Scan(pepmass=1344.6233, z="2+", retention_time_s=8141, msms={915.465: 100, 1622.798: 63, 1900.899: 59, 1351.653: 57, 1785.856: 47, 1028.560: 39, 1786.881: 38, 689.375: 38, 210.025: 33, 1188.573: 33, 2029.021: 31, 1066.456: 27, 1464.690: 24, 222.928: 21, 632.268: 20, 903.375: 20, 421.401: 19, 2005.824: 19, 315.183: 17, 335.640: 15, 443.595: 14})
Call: VDGDSWKDYGTLYC[Carbamidomethyl]LPESLQWR
Chance of being right: 90%
Modified residues: carbamidomethylation on C14; Formula: C121H174N30O38S; Calculated monoisotopic mass: 2687.2326 Da; Error: -0.2 ppm; Share of listed intensity explained: 72%; Cleavages seen: 9 of 21; Protein's organism: Leishmania tarentolae; Order taken from the database: V1-W6, G10-L12, P16-E17, S18-R22
Fragment assignments:
689.38,y5
915.47,y7
1028.56,y8
1188.57,y9
1351.65,y10
1622.80,y13
1785.86,y14
1900.90,y15
2029.02,y16
903.38,b8
1066.46,b9
315.18,int. WK

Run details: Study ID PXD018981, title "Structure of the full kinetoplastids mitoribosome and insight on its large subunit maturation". The study's record names Leishmania tarentolae and Trypanosoma cruzi cruzi. Peptides were produced with trypsin as the protease. For these measurements the instrument was Q Exactive and fragmentation was done by HCD.